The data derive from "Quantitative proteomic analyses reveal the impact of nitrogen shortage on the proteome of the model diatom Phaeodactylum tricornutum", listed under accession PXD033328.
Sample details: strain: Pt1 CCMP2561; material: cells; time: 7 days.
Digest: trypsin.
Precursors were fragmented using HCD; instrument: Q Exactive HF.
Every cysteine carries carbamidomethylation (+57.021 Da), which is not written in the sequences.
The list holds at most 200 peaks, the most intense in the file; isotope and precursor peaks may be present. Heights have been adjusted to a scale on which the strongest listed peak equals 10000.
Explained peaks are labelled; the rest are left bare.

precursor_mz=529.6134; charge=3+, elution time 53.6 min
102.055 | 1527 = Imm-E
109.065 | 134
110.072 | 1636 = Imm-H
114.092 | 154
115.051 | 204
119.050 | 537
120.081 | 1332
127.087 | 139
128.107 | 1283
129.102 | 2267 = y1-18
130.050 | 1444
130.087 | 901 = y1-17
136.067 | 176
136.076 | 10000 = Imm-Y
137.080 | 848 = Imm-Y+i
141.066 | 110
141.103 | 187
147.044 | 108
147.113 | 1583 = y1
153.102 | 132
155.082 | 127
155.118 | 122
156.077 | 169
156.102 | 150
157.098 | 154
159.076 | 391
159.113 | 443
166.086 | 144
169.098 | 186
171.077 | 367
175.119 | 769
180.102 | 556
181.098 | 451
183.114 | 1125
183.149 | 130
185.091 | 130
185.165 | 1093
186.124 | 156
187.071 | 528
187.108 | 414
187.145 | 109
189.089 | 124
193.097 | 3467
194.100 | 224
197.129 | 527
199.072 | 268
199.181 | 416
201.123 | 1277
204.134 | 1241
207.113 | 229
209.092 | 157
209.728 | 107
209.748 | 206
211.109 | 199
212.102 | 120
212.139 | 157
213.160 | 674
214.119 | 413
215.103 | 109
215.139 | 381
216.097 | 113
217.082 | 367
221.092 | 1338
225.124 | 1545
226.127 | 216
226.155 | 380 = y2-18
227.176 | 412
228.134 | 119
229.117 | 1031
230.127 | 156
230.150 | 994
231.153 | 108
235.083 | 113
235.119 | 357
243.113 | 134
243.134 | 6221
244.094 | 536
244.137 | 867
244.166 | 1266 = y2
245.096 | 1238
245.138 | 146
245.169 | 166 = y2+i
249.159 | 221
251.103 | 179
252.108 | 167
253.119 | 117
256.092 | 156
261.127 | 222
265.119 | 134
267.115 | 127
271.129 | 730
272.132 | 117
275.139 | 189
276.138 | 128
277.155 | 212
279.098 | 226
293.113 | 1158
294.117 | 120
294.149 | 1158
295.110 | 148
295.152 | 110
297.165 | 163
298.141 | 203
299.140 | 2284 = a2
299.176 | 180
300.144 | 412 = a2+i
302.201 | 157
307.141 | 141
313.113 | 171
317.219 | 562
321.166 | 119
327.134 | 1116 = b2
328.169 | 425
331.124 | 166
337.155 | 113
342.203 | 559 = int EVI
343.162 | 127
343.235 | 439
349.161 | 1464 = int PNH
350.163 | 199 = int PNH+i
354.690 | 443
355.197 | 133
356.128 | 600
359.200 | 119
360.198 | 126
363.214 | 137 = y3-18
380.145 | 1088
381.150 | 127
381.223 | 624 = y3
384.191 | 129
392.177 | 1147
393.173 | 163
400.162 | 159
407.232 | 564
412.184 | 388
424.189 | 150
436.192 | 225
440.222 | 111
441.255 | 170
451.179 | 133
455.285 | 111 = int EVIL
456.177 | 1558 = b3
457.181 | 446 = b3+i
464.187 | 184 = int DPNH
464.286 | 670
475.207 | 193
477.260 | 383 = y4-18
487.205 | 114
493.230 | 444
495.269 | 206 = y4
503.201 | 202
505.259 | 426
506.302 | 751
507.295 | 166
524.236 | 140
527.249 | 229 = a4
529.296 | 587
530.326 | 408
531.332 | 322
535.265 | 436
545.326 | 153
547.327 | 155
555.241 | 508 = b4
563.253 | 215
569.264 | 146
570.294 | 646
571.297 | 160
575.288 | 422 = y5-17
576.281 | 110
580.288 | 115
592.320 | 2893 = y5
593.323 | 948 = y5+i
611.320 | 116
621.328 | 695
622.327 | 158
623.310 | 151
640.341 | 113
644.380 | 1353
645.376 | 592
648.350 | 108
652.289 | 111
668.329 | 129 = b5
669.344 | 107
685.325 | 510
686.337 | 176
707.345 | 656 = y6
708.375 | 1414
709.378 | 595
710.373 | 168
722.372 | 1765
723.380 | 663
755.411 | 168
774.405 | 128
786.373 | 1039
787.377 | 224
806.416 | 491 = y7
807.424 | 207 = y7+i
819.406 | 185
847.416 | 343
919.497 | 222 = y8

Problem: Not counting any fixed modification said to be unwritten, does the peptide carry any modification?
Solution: No, none to report.

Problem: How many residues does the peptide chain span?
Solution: 13 residues long.

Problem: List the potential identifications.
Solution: YYEVILVDPNHPK
Posterior probability: 99%
Probably mixed in: GYVGGESVEPM(ox)FIGK, charge 3, m/z 529.26; its peaks: 204.134 [y2], 221.092 [b2], 317.219 [y3], 464.286 [y4], 611.320 [y5], 708.375 [y6]